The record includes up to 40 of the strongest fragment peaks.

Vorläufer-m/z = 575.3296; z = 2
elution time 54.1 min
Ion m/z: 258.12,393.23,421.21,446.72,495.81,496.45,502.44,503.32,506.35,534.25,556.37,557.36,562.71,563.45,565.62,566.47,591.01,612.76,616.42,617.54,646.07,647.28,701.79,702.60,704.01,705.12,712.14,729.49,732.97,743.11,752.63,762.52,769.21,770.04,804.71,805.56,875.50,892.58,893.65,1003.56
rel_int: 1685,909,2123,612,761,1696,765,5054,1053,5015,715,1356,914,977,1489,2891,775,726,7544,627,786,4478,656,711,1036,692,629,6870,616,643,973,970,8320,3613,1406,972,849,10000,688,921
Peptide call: SGIYIIDLQK
Confidence: high
Theoretical neutral mass: 1148.6441 Da
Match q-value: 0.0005
Measured neutral mass: 1148.645 Da
Order taken from the database: S1-I3
Ion assignments: 503.32 y4, 616.42 y5, 729.49 y6, 892.58 y7, 446.72 y7 2+, 258.12 b3, 421.21 b4, 534.25 b5, 647.28 b6, 762.52 b7, 875.50 b8, 1003.56 b9, 393.23 a4, 506.35 a5, 566.47 prec-H2O 2+, 617.54 y5 isotope, 893.65 y7 isotope

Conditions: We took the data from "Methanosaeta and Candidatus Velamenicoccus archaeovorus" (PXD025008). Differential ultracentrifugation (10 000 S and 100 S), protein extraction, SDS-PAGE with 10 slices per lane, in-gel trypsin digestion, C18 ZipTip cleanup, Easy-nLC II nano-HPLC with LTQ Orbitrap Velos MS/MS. Conditions of this sample: run type: fraction series; organism: Methanosaeta and Candidatus Velamenicoccus archaeovorus (enrichment culture); material: cells; medium: methanogenic medium with limonene as carbon source; fraction: gel slice 10. Cleaved with trypsin. Tandem mass spectra were obtained on LTQ Orbitrap Velos by means of CID fragmentation. MS2 resolution: low (0.5 m/z tolerance).